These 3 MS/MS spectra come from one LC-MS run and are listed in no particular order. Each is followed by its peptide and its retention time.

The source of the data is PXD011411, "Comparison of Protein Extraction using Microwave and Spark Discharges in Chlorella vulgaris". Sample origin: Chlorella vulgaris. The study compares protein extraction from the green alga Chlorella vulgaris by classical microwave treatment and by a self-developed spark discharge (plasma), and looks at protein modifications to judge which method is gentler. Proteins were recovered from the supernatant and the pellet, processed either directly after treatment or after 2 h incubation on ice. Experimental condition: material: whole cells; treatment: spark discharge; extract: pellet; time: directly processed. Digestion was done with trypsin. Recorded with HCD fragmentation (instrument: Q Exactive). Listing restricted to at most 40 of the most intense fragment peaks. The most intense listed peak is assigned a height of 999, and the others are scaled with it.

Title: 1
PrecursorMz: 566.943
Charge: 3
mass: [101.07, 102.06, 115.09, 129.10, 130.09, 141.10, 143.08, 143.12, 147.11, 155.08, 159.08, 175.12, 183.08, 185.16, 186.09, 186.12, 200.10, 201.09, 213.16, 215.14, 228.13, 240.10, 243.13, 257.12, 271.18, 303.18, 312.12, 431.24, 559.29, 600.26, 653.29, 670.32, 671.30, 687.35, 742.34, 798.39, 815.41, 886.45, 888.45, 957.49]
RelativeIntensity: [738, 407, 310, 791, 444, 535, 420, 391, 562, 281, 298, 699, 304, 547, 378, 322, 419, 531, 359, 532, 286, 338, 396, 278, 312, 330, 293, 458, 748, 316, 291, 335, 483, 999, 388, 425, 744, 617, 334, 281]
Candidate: QAEAEAAAAAQQQQQR
Conf.: 0.99
Ion assignments: 687.35 is y5, 559.29 is y4, 815.41 is y6, 101.07 is a1, 175.12 is y1, 886.45 is y7, 201.09 is AE internal, 671.30 is b7, 431.24 is y3, 798.39 is y6-NH3, 143.08 is AA internal, 200.10 is b2, 102.06 is imm. E, 742.34 is b8, 670.32 is y5-NH3, 303.18 is y2, 600.26 is b6, 115.09 is AA-CO internal, 183.08 is b2-NH3, 312.12 is b3-NH3, 653.29 is b7-H2O, 957.49 is y8, 257.12 is QQ internal
RT (min): 29.1

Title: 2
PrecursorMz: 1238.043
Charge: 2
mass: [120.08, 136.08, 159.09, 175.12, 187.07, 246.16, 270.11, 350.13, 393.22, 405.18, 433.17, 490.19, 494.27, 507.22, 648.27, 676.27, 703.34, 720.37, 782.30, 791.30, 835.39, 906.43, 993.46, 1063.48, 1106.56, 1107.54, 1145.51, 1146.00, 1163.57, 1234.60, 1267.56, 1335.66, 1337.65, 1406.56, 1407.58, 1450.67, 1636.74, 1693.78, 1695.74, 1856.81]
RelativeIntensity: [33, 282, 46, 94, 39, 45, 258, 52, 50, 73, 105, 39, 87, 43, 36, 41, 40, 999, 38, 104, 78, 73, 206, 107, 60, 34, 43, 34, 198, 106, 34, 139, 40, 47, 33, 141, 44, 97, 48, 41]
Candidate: GEYPGDYGWDTAGLSADPETFAR
Conf.: 0.99
Ion assignments: 720.37 is y6, 136.08 is imm. Y, 270.11 is PGD internal, 993.46 is y9, 1163.57 is y11, 1450.67 is y14, 1335.66 is y13, 1063.48 is y20^2, 1234.60 is y12, 433.17 is YPGD internal, 1693.78 is y16, 175.12 is y1, 494.27 is y4, 835.39 is y7, 906.43 is y8, 350.13 is b3, 393.22 is y3, 159.09 is imm. W, 246.16 is y2, 676.27 is PGDYGW internal, 703.34 is y6-NH3, 187.07 is b2, 490.19 is PGDYG internal, 782.30 is b7, 120.08 is imm. F
RT (min): 126.8

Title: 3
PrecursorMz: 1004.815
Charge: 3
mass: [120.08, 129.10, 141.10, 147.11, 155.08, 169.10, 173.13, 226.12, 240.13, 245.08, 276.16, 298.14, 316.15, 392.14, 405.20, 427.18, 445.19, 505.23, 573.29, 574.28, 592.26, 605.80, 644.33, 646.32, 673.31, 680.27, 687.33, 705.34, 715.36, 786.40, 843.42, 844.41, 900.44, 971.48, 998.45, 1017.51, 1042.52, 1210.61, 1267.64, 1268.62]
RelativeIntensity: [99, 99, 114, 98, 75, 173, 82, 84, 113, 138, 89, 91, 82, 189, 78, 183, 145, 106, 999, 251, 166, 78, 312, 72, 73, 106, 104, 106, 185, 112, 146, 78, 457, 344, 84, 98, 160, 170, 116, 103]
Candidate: SIDEFIVNVGSGGGGGGGGGAGPAAAGGAAAPAEEK
Conf.: 0.99
Ion assignments: 573.29 is y5, 900.44 is y10, 971.48 is y11, 644.33 is y6, 392.14 is DEF internal, 715.36 is y7, 427.18 is b4-H2O, 169.10 is PA internal, 1210.61 is y14, 592.26 is b5, 1042.52 is y12, 843.42 is y9, 445.19 is b4, 245.08 is DE internal, 1267.64 is y15, 141.10 is PA-CO internal, 240.13 is PAA internal, 786.40 is y8, 705.34 is b6, 505.23 is IDEF internal, 687.33 is b6-H2O, 120.08 is imm. F, 129.10 is y1-H2O, 1017.51 is b9, 147.11 is y1, 298.14 is b3-H2O, 276.16 is y2, 998.45 is y27^2, 226.12 is AGP internal, 173.13 is a2, 316.15 is b3, 605.80 is y14^2, 405.20 is y3, 155.08 is GP internal
RT (min): 107.8